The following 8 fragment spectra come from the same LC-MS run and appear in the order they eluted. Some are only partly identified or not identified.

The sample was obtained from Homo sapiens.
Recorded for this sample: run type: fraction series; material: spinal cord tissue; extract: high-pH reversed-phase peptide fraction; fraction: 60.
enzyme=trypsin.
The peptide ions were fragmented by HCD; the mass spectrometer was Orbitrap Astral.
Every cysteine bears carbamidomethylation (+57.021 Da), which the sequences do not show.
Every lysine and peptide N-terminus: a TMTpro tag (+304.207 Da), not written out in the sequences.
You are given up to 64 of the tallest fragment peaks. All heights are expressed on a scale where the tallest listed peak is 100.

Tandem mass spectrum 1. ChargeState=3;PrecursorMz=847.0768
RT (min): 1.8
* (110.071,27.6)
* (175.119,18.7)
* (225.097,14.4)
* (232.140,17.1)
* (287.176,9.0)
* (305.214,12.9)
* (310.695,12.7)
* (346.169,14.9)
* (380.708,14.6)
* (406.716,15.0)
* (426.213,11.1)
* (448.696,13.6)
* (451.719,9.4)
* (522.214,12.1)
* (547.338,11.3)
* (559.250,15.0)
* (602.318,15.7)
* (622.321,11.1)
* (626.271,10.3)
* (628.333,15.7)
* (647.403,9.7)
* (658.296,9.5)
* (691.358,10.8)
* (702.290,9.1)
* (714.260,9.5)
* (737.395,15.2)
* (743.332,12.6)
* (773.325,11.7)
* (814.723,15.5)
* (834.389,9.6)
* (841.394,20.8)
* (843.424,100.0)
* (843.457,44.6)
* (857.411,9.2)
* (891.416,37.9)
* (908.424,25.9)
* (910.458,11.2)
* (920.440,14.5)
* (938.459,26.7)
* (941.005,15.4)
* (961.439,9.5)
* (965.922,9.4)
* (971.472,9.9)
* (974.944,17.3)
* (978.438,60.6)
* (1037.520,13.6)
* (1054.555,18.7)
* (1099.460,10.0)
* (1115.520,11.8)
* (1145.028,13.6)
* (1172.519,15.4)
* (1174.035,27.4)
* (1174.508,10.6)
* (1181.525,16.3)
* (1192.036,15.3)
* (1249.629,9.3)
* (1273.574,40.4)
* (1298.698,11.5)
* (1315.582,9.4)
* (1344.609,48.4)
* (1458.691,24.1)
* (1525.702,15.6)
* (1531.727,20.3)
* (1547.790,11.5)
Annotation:
* 110.071 = imm. H
* 175.119 = y1
* 225.097 = int(HS)
* 232.140 = y2
* 305.214 = cleaved tag
* 547.338 = b2
* 834.389 = y8
* 843.424 = b14-H2O(2+)
* 891.416 = y9
* 910.458 = a6
* 920.440 = b6-H2O
* 938.459 = b6
* 978.438 = y10
* 1037.520 = b7
* 1115.520 = y11
* 1145.028 = b20-NH3(2+)
* 1172.519 = y12
* 1273.574 = y13
* 1344.609 = y14
Suggested sequence: ELGCSSVRATGHSGGGCISQGR isolated at M+2
Confidence: good, 90%
Could also be: -
PTMs: only the fixed ones; Formula: C94[13C]7H170N34[15N]2O36S2; Theoretical neutral mass: 2536.2195 Da; Bond coverage: 12 of 21; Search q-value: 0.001; From protein: Ketosamine-3-kinase (FN3KRP, Q9HA64); Order taken from the database: E1-L2, G3-S6, G15-Q20

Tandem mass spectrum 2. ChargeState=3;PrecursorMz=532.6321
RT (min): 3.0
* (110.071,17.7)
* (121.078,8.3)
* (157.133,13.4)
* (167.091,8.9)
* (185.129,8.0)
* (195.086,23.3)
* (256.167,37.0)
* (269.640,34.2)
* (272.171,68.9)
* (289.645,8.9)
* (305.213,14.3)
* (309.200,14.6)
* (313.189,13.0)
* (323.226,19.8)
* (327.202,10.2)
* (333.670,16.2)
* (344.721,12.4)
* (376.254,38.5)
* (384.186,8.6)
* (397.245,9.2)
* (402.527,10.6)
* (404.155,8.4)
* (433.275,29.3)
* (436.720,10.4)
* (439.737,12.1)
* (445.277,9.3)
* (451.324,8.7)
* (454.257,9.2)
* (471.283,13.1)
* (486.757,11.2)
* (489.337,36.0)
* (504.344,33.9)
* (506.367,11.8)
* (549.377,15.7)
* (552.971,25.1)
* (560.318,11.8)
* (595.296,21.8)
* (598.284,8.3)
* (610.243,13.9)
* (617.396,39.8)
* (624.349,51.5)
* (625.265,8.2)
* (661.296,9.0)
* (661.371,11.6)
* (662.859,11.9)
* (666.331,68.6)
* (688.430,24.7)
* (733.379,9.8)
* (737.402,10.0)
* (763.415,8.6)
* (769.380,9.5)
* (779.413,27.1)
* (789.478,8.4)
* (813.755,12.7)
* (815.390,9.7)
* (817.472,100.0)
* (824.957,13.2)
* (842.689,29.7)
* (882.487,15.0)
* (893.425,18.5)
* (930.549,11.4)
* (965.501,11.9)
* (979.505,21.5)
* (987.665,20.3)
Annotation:
* 110.071 = imm. H
* 157.133 = int(IA-CO)
* 167.091 = int(GH-CO)
* 185.129 = int(IA)
* 195.086 = int(GH)
* 269.640 = y4(2+)
* 272.171 = y2
* 305.213 = cleaved tag
* 313.189 = int(LQA)
* 333.670 = y6(2+)
* 376.254 = b1
* 384.186 = y3-NH3
* 489.337 = b2
* 595.296 = y5
* 617.396 = b3
* 662.859 = b10(2+)
* 666.331 = y6
* 688.430 = b4
* 779.413 = y7
* 789.478 = a5
* 817.472 = b5
* 930.549 = b6
* 979.505 = y9
Suggested sequence: ALQAEIAGHEPR
Confidence: firm, 99%
Could also be: -
PTMs: only the fixed ones; Formula: C63[13C]7H115N19[15N]2O21; Theoretical neutral mass: 1594.8752 Da; Bond coverage: 9 of 11; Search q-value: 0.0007; From protein: Spectrin alpha chain, non-erythrocytic 1 (SPTAN1, Q13813); Order taken from the database: H9-E10, P11-R12

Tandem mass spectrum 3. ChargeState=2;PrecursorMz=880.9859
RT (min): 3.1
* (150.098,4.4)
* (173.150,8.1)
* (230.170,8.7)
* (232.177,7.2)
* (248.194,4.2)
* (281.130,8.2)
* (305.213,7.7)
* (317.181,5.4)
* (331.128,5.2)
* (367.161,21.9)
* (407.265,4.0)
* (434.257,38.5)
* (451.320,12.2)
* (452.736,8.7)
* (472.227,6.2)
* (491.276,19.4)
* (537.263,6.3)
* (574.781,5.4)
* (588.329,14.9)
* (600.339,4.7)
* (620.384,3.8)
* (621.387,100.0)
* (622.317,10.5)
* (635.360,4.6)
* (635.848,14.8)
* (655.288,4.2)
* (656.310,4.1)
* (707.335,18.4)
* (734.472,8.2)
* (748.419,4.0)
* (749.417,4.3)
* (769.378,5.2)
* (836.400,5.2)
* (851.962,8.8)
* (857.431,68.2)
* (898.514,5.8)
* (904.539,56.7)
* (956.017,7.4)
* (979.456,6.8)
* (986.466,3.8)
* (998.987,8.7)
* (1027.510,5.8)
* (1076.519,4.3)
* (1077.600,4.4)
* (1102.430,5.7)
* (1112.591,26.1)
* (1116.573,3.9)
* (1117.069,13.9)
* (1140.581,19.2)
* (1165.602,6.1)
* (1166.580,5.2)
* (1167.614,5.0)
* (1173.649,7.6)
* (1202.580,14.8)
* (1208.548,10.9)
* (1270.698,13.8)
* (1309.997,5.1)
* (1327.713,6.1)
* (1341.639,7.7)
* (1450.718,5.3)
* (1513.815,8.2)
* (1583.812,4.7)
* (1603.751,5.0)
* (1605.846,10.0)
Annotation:
* 305.213 = cleaved tag
* 367.161 = int(PPGD)
* 434.257 = b1
* 451.320 = y1
* 491.276 = b2
* 588.329 = b3
* 621.387 = y3
* 635.848 = y10(2+)
* 734.472 = y4
* 857.431 = b6
* 904.539 = y6
* 1027.510 = b8
* 1112.591 = a9
* 1140.581 = b9
* 1173.649 = y9
* 1270.698 = y10
* 1327.713 = y11
Suggested sequence: EGPPGDP(ox)GLP(ox)GK
Confidence: fair, 75%
Could also be: other - speculative, 25%

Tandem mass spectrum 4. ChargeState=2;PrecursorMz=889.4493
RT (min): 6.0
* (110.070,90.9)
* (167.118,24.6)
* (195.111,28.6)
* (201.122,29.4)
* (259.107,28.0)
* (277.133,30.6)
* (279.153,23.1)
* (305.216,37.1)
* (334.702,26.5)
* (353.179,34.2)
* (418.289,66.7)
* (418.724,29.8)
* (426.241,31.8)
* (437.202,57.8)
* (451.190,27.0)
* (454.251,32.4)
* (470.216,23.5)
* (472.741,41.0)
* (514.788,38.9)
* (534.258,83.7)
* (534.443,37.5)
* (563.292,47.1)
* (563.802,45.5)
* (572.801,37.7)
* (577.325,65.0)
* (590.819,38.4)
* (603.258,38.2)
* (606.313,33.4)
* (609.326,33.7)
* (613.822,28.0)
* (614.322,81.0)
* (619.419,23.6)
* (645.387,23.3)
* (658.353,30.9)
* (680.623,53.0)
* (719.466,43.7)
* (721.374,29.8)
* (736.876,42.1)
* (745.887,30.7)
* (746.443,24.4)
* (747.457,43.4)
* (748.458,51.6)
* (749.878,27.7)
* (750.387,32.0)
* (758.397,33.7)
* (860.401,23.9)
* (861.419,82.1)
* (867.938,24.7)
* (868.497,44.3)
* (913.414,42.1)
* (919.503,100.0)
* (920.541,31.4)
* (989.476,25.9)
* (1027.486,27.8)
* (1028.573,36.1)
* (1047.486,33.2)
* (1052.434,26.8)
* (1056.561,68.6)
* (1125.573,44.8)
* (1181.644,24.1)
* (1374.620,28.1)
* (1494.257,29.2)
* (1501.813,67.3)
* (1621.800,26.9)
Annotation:
* 110.070 = imm. H
* 305.216 = cleaved tag
* 353.179 = int(PPSA)
* 437.202 = y4
* 534.258 = y5
* 563.292 = b8-H2O(2+)
* 613.822 = b9-H2O(2+)
* 747.457 = b4
* 919.503 = b6
* 1028.573 = a7
* 1056.561 = b7
* 1125.573 = b8-H2O
Suggested sequence: LSLEGDHSTPPSAY
Confidence: tentative, 50%
Could also be: other - tentative, 50%

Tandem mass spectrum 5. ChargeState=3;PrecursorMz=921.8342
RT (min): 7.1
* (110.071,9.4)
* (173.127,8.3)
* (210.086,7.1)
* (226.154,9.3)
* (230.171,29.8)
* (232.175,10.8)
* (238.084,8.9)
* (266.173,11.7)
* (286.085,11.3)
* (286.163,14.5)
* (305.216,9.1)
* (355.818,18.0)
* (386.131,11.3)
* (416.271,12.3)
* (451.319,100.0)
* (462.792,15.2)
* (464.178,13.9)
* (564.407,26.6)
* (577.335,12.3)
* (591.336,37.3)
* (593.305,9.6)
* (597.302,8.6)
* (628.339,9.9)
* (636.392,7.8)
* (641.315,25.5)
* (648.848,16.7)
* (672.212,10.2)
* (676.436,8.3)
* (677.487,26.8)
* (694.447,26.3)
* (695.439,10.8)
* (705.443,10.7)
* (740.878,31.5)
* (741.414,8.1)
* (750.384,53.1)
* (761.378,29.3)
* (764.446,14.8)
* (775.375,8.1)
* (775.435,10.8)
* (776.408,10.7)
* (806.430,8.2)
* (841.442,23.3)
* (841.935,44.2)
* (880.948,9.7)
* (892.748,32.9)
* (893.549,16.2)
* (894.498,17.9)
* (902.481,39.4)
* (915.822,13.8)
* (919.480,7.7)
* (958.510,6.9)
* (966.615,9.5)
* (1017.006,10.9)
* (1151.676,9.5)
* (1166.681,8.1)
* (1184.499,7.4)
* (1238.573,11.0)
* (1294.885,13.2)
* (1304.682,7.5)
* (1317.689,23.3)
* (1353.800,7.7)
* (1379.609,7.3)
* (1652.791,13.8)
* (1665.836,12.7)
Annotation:
* 305.216 = cleaved tag
* 451.319 = y1
* 564.407 = y2
* 591.336 = b5(2+)
* 648.848 = b6(2+)
* 677.487 = y3
* 740.878 = b8-H2O(2+)
* 806.430 = b9(2+)
* 841.935 = b10(2+)
* 915.822 = parent-NH3(3+)
* 1151.676 = y8
* 1665.836 = b10-NH3
Suggested sequence: KDAEEDDSLANSSDLLK isolated at M+1
Confidence: good, 90%
Could also be: -
PTMs: only the fixed ones; Formula: C99[13C]21H199N23[15N]6O43; Theoretical neutral mass: 2761.4803 Da; Bond coverage: 7 of 16; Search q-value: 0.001; From protein: Proenkephalin-A (PENK, P01210); Order taken from the database: K1-E5, D7-L9, N11-D14

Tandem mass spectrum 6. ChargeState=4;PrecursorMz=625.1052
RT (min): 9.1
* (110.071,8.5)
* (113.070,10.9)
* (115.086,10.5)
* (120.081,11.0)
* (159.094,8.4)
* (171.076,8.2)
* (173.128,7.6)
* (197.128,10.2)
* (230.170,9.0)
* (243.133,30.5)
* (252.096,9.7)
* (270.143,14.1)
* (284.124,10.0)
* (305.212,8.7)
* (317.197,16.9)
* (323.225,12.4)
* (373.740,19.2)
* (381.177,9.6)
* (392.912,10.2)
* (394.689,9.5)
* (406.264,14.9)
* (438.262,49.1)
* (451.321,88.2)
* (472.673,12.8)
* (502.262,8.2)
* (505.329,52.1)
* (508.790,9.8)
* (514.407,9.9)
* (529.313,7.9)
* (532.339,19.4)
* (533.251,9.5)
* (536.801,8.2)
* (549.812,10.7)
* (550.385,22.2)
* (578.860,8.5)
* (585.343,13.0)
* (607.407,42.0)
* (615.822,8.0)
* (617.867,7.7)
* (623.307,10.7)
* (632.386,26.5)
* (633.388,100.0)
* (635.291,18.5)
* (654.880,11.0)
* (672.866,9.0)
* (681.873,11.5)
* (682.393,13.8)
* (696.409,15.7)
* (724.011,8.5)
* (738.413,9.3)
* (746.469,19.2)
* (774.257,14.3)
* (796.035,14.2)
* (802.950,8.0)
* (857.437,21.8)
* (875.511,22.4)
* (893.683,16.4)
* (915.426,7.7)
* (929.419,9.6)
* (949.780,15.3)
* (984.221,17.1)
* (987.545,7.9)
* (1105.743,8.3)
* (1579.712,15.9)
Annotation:
* 243.133 = int(IE)
* 305.212 = cleaved tag
* 406.264 = b1
* 438.262 = y5-H2O(2+)
* 451.321 = y1
* 505.329 = b2
* 550.385 = y2
* 607.407 = y3
* 633.388 = b3
* 682.393 = y9(2+)
* 746.469 = b4
* 802.950 = y12-H2O(2+)
* 875.511 = b5
Suggested sequence: TVQIEASTVEIEER(cit)GVK
Confidence: good, 90%
Could also be: -
PTMs: citrullination on R14; Formula: C96[13C]14H187N23[15N]4O37; Theoretical neutral mass: 2496.3932 Da; Bond coverage: 9 of 16; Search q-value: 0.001; From protein: Septin-2 (SEPTIN2, Q15019); Order taken from the database: A6-T8, V9-R14

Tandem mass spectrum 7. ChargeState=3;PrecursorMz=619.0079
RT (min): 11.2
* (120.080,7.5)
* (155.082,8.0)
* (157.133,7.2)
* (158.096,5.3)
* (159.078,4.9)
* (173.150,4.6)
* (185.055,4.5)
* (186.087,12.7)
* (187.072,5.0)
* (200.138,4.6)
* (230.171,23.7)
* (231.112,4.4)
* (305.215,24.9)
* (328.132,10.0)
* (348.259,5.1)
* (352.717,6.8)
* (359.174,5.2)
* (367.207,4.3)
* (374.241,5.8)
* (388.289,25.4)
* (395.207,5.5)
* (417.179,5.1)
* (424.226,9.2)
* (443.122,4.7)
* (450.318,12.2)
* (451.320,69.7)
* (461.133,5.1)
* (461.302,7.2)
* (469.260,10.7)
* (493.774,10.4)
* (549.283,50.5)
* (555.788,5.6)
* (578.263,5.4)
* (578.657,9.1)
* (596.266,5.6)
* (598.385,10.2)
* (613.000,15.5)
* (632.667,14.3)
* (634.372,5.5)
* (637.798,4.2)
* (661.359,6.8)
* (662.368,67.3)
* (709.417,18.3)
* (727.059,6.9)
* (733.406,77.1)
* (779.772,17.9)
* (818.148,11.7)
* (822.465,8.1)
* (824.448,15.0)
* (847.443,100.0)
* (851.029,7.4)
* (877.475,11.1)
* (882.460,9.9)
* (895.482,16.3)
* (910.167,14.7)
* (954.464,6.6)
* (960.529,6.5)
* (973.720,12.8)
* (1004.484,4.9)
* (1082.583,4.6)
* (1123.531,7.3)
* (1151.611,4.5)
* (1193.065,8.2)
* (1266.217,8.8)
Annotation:
* 120.080 = imm. F
* 159.078 = int(AD-CO)
* 186.087 = int(AN)
* 187.072 = int(AD)
* 305.215 = cleaved tag
* 451.320 = y1
* 549.283 = b2
* 598.385 = y2
* 613.000 = parent-H2O(3+)
* 634.372 = a3
* 662.368 = b3
* 709.417 = y3
* 733.406 = b4
* 824.448 = y4
* 847.443 = b5
* 877.475 = y5-H2O
* 895.482 = y5
* 960.529 = b6
Suggested sequence: EDIANLADE(-h2o)FK
Confidence: fair, 70%
Could also be: EDIANLAD(-h2o)EFK - speculative, 20%
From protein: Aconitate hydratase, mitochondrial (ACO2, Q99798)

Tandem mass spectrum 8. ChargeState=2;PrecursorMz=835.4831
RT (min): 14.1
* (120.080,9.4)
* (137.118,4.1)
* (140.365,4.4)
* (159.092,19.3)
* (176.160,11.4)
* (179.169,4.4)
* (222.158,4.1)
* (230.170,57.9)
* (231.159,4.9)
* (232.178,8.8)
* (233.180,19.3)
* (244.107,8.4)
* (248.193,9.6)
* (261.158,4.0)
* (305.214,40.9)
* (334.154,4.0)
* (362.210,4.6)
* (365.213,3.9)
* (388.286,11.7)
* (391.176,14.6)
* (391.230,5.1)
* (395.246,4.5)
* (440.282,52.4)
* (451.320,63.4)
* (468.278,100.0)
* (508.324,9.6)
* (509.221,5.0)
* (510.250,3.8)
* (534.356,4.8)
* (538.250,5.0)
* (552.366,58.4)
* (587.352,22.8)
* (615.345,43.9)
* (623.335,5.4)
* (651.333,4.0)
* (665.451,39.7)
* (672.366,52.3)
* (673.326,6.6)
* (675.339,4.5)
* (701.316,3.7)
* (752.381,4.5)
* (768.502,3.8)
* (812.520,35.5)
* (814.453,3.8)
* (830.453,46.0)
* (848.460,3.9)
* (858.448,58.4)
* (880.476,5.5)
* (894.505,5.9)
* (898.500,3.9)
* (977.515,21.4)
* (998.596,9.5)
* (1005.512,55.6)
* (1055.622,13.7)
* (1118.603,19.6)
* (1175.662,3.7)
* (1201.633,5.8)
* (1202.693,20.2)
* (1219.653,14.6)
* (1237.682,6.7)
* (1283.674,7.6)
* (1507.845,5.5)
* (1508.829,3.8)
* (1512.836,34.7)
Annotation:
* 120.080 = imm. F
* 159.092 = imm. W
* 244.107 = int(GW)
* 261.158 = int(FL)
* 305.214 = cleaved tag
* 334.154 = int(WF)
* 362.210 = int(FLT)
* 391.176 = int(FGW)
* 440.282 = a1
* 451.320 = y1
* 468.278 = b1
* 534.356 = y2-H2O
* 552.366 = y2
* 587.352 = a2
* 615.345 = b2
* 665.451 = y3
* 672.366 = b3
* 812.520 = y4
* 830.453 = a4
* 858.448 = b4
* 977.515 = a5
* 998.596 = y5
* 1005.512 = b5
* 1055.622 = y6
* 1118.603 = b6
* 1201.633 = b7-H2O
* 1202.693 = y7
* 1219.653 = b7
Suggested sequence: YFGWFLTK
Confidence: firm, 99%
Could also be: -
PTMs: only the fixed ones; Formula: C72[13C]14H122N12[15N]4O17; Theoretical neutral mass: 1668.9525 Da; Bond coverage: 7 of 7; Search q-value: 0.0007; From protein: 2',3'-cyclic-nucleotide 3'-phosphodiesterase (CNP, P09543); Order taken from the database: none